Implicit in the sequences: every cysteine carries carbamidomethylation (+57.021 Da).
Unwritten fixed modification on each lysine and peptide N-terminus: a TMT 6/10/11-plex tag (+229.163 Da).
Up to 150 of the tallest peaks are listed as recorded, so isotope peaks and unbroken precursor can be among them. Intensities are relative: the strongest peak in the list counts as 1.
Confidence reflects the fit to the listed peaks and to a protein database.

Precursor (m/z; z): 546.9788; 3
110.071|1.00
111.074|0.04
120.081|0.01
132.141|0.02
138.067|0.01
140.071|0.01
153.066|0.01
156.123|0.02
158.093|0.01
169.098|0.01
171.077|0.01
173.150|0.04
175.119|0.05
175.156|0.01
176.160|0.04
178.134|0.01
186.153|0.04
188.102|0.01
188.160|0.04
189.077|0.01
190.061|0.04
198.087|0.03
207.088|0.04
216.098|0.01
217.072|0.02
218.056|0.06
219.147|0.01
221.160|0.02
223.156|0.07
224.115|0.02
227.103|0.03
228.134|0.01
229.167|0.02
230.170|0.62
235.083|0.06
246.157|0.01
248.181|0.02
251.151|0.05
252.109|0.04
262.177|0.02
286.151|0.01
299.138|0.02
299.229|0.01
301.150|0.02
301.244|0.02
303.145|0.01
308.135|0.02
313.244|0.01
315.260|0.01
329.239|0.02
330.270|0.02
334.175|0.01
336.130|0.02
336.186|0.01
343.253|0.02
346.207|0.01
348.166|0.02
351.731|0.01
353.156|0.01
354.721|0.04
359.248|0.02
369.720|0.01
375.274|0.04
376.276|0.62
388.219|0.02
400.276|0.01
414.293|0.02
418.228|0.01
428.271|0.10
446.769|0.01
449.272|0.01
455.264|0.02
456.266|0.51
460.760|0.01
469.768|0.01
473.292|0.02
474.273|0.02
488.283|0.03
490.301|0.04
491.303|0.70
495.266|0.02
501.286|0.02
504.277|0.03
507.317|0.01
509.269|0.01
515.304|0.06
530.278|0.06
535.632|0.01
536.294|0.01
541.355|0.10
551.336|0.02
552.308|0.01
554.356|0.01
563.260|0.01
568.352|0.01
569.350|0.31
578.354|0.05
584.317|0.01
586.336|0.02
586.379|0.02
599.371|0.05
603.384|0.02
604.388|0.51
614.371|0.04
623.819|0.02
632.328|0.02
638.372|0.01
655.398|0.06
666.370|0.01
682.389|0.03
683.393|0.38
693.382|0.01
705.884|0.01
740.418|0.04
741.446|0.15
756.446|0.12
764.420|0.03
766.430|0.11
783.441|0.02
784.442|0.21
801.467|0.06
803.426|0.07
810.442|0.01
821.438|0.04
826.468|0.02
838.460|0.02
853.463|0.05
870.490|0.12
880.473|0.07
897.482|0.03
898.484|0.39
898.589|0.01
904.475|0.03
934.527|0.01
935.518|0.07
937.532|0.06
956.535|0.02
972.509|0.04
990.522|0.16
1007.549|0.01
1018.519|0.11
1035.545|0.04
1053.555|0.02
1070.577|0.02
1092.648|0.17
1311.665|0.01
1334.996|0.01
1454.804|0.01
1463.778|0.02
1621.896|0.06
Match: PEINTNHLDK (0.99)
Modified residues: only the fixed ones
Calculated monoisotopic mass: 1637.9143 Da
Peak identities: 110.071 imm(H), 111.074 imm(H) isotope, 188.102 internal-NT-CO, 198.087 internal-NT-H2O, 216.098 internal-NT, 223.156 internal-HL-CO, 224.115 internal-NH-CO, 228.134 internal-IN, 230.170 tag ion, 246.157 y2(2+), 251.151 internal-HL, 252.109 internal-NH, 299.229 a1, 353.156 internal-TNH, 359.248 y1-NH3, 376.276 y1, 428.271 a2, 456.266 b2, 469.768 y6-H2O(2+), 473.292 y2-H2O, 474.273 y2-NH3, 491.303 y2, 509.269 b7-H2O(2+), 541.355 a3, 551.336 b3-H2O, 569.350 b3, 586.379 y3-H2O, 604.388 y3, 623.819 b9-NH3(2+), 632.328 b9(2+), 655.398 a4, 666.370 b4-NH3, 683.393 b4, 741.446 y4, 756.446 a5, 766.430 b5-H2O, 784.442 b5, 838.460 y5-NH3, 870.490 a6, 880.473 b6-H2O, 898.484 b6, 956.535 y6, 1007.549 a7, 1018.519 b7-NH3, 1035.545 b7, 1053.555 y7-NH3, 1070.577 y7

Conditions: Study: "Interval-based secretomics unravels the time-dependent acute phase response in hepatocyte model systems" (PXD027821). The origin of the sample is Homo sapiens. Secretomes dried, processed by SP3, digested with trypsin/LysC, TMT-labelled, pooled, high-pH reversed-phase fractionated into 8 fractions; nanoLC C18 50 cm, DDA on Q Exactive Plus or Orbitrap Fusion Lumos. Sample details: material: secretome (cell culture supernatant). Digested with trypsin.